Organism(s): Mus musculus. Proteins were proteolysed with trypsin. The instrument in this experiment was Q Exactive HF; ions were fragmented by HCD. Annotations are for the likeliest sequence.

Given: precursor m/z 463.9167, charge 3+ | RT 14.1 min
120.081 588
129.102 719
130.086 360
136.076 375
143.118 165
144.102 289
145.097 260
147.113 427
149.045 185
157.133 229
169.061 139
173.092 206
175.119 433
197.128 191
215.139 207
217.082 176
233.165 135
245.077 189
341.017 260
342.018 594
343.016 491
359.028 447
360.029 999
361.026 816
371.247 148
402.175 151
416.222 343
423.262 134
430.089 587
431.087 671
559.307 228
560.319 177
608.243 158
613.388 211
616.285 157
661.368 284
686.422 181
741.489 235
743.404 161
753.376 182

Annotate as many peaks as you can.
129.102 y1-H2O, 147.113 y1, 136.076 Imm-Y, 130.086 y1-NH3, 661.368 y5, 173.092 b3^2, 560.319 y4, 423.262 y3

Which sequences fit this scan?
1) KSEEAAITHYLK: firm